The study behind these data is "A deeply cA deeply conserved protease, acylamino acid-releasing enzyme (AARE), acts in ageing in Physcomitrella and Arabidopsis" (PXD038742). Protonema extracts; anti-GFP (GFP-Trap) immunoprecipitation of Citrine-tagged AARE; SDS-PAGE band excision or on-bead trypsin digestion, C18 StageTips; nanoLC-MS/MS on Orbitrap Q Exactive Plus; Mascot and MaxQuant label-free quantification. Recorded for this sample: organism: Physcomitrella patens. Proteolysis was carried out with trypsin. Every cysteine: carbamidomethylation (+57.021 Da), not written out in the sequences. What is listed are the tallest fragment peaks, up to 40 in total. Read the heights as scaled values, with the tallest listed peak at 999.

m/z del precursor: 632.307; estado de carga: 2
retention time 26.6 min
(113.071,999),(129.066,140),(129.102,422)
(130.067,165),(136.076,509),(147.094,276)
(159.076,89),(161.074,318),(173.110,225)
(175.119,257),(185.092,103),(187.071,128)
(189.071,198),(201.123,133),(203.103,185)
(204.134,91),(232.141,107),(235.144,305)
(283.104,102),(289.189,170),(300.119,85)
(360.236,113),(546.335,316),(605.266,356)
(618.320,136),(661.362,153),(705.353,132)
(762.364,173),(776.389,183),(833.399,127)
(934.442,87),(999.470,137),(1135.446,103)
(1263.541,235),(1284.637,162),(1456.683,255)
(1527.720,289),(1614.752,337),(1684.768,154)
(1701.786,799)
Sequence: LSETADAAESAAK (prob. 0.90)
PTMs: none
Share of listed intensity explained: 12%
Bond coverage: 5 of 12
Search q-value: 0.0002
From protein: PH domain-containing protein (LOC112276076, A0A2K1IJN6)
Location: 231-243
Measured neutral mass: 1262.599 Da
Order not fixed by the main ion series: L1-S2, D6-S10, A11-K13
Peak annotations:
289.189: y3
762.364: y8
833.399: y9
934.442: y10
201.123: b2
129.102: y1-H2O